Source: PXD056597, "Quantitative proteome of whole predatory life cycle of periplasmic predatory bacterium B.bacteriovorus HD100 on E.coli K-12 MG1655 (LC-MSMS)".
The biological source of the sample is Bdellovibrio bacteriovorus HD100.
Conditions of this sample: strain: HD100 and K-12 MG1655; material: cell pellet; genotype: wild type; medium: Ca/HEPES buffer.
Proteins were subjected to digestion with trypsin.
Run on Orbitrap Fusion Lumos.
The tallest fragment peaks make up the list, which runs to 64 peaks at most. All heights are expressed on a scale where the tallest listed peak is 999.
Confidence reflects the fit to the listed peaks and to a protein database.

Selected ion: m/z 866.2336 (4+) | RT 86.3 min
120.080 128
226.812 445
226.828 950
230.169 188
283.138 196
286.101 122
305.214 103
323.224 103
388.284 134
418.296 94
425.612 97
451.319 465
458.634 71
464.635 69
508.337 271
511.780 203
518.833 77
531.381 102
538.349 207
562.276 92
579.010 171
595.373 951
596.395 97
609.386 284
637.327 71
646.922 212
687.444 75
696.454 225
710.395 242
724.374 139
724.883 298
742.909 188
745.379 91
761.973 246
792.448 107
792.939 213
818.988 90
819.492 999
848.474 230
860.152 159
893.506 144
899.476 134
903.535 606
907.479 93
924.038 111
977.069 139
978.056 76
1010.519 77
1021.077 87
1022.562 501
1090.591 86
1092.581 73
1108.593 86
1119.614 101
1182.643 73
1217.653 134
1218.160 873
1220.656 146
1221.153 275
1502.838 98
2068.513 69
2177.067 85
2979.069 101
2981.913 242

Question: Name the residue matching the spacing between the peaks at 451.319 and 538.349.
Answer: Observed 87.030, residue mass 87.032, matched to serine (S).

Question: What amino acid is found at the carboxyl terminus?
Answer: The residue is lysine (K).

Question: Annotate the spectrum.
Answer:
- y1, 451.32
- y2, 538.35
- y3, 609.39
- y7, 1022.56
- y7++, 511.78
- b1, 418.30
- b2, 531.38
- b5++, 596.40
- b6++, 646.92
- b7++, 696.45
- b8++, 761.97
- b9++, 819.49
- b11++, 903.54
- b12++, 977.07
- b7-H2O++, 687.44
- b15-H2O++, 1119.61
- internal-PGQ, 283.14
- Imm-F, 120.08
- cleaved tag, 305.21

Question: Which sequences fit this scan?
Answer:
#1 (+304.21)-ILK(+304.21)VETVMDPAFSESAIPGQMASK(+304.21) | 99%

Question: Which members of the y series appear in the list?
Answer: y1, y2, y3 and y7.